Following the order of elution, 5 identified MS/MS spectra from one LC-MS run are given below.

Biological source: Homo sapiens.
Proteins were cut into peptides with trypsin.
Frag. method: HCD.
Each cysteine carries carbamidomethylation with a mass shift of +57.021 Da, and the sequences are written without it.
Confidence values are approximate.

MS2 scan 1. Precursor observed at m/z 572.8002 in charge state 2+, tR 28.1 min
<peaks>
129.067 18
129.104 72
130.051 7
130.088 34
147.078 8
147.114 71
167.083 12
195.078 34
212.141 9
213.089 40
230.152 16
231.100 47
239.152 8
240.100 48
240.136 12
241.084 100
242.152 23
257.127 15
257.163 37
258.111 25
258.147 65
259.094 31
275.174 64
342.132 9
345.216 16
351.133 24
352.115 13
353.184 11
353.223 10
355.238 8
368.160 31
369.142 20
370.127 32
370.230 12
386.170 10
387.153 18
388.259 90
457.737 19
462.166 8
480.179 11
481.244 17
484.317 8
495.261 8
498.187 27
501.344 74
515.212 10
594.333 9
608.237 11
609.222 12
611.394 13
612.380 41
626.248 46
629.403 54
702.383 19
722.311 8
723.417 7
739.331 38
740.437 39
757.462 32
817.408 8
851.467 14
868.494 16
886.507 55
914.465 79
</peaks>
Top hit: EEQ[Deamidated]QQLLQK
Certainty: 95%
Matched intensity: 66%
From protein: General transcription and DNA repair factor IIH helicase/translocase subunit XPB (ERCC3, P19447)
Neutral mass: 1143.586 Da
Matched peaks: {"241.08": "b2-H2O", "388.26": "y3", "501.34": "y4", "129.10": "y1-H2O", "147.11": "y1", "258.15": "y2-NH3", "275.17": "y2", "886.51": "y7", "629.40": "y5", "231.10": "a2", "626.25": "b5-H2O", "612.38": "y5-NH3", "740.44": "y6-NH3", "739.33": "b6-H2O", "257.16": "y2-H2O", "130.09": "y1-NH3", "370.13": "b3-H2O", "757.46": "y6", "259.09": "b2", "498.19": "b4-H2O", "258.11": "int(Q[Deamidated]Q)", "242.15": "int(QL)", "369.14": "int(EQ[Deamidated]Q-H2O)", "387.15": "int(EQ[Deamidated]Q)", "257.13": "int(QQ)", "515.21": "int(EQ[Deamidated]QQ)", "386.17": "int(Q[Deamidated]QQ)", "484.32": "y4-NH3", "355.24": "int(QLL)"}

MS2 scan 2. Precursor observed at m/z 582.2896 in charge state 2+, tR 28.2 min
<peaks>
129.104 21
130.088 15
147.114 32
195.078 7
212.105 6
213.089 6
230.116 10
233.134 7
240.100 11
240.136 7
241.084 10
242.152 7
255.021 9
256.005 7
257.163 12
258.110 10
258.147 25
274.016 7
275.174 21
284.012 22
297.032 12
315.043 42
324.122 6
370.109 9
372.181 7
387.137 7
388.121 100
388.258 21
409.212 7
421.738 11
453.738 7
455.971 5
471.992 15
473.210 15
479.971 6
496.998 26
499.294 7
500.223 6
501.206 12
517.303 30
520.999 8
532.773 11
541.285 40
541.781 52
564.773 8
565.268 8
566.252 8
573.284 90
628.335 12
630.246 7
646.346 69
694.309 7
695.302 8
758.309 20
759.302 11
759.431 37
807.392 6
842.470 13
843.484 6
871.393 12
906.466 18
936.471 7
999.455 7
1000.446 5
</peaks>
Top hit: QEM[Oxidation]IEELQK
Certainty: 99%
Matched intensity: 63%
From protein: General transcription and DNA repair factor IIH helicase/translocase subunit XPB (ERCC3, P19447)
Neutral mass: 1162.565 Da
Matched peaks: {"388.12": "b3-NH3", "573.28": "p-H2O++", "646.35": "y5", "759.43": "y6", "147.11": "y1", "517.30": "y4", "258.15": "y2-NH3", "129.10": "y1-H2O", "388.26": "y3", "275.17": "y2", "758.31": "b6-H2O", "906.47": "y7", "130.09": "y1-NH3", "842.47": "y7-CH4SO", "871.39": "b7-H2O", "257.16": "y2-H2O", "628.34": "y5-H2O", "501.21": "b4-NH3", "240.10": "b2-H2O", "421.74": "y7-CH4SO++", "230.12": "a2", "258.11": "b2", "241.08": "b2-NH3", "372.18": "int(IEE)", "630.25": "b5-NH3", "999.46": "b8-H2O", "499.29": "y4-H2O", "242.15": "int(LQ)", "453.74": "y7++", "387.14": "b3-H2O", "500.22": "b4-H2O", "1000.45": "b8-NH3"}

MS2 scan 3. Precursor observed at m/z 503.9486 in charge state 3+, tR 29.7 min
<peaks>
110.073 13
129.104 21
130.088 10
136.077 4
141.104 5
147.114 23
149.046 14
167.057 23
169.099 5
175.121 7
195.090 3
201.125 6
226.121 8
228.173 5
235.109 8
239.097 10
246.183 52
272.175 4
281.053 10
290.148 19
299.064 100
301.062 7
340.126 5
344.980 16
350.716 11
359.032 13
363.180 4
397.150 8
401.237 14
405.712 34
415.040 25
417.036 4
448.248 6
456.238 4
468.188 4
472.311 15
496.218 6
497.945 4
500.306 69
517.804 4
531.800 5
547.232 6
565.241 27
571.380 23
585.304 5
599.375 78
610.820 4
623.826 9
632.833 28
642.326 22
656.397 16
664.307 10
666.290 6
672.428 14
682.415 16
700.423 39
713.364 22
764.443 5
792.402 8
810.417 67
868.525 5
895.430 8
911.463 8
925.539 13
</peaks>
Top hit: RLMVVTPAGHSDVK
Certainty: 99%
Matched intensity: 68%
From protein: General transcription factor IIH subunit 4 (GTF2H4, Q92759)
Neutral mass: 1508.824 Da
Matched peaks: {"599.38": "b5", "500.31": "b4", "810.42": "y8", "246.18": "y2", "700.42": "b6", "405.71": "y8++", "632.83": "b12++", "565.24": "int(PAGHSD)", "147.11": "y1", "571.38": "a5", "642.33": "y6", "713.36": "y7", "129.10": "y1-H2O", "682.42": "b6-H2O", "472.31": "a4", "401.24": "b3", "672.43": "a6", "925.54": "b9", "110.07": "imm(H)", "350.72": "b6++", "130.09": "y1-NH3", "623.83": "b12-H2O++", "911.46": "y9", "226.12": "int(PAG)", "397.15": "int(GHSD)", "792.40": "y8-H2O", "448.25": "y4", "201.13": "int(VT)", "585.30": "y5", "340.13": "int(HSD)", "169.10": "int(PA)", "228.17": "y2-H2O", "531.80": "b10++", "141.10": "int(PA-CO)", "363.18": "int(PAGH)", "456.24": "y9++", "497.95": "p-H2O+++", "195.09": "int(GH)"}

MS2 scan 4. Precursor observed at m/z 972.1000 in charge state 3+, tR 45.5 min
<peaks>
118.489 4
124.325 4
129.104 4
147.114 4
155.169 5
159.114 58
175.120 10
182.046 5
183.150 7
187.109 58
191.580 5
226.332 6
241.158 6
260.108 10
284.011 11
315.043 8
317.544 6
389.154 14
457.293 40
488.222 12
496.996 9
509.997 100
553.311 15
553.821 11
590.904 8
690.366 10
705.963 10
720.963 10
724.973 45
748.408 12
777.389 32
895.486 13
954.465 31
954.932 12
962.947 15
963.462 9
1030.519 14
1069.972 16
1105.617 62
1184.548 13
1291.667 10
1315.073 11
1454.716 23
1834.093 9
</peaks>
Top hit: SVVDM[Oxidation]DLDDTDDGDDNAPLFYQPGKR
Certainty: 90%
Matched intensity: 40%
From protein: E3 ubiquitin-protein ligase UBR5 (UBR5, O95071)
Neutral mass: 2913.278 Da
Matched peaks: {"1105.62": "y9", "187.11": "b2", "159.11": "a2", "457.29": "y4", "1069.97": "y19++", "553.31": "y9++", "895.49": "y7", "954.93": "y17++", "748.41": "y6", "1315.07": "y23++", "175.12": "y1"}

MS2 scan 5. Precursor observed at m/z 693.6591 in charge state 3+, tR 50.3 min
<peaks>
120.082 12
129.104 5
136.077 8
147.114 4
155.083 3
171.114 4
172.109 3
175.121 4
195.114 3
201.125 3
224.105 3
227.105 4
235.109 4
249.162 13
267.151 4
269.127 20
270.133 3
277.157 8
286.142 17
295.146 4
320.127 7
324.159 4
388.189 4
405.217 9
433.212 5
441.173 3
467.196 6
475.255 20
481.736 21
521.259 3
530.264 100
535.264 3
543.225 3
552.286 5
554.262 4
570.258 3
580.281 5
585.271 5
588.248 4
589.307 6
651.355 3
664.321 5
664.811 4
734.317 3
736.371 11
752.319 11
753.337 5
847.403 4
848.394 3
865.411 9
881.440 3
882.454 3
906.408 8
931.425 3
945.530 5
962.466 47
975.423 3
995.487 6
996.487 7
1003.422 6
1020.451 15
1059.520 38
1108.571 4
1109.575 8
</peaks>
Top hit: LGDFFGDPGNPPEFNPSGSK
Certainty: 99%
Matched intensity: 74%
From protein: General transcription factor IIH subunit 3 (GTF2H3, Q13889)
Neutral mass: 2077.955 Da
Matched peaks: {"530.26": "y10++", "962.47": "y9", "1059.52": "y10", "481.74": "y9++", "475.26": "y5", "269.13": "int(PGN)", "286.14": "b3", "1020.45": "b10", "120.08": "imm(F)", "736.37": "y7", "405.22": "a4", "865.41": "y8", "906.41": "b9", "320.13": "int(GDF)", "467.20": "int(GDFF)", "1003.42": "b10-NH3", "664.32": "y13++", "129.10": "y1-H2O", "552.29": "a5", "585.27": "int(PPEFN)", "433.21": "b4", "580.28": "b5", "171.11": "b2", "267.15": "int(FF-CO)", "295.15": "int(FF)", "847.40": "y8-H2O", "324.16": "int(PPE)", "227.11": "int(PE)", "147.11": "y1", "155.08": "int(PG)", "521.26": "y10-H2O++", "195.11": "int(PP)", "734.32": "b7-H2O"}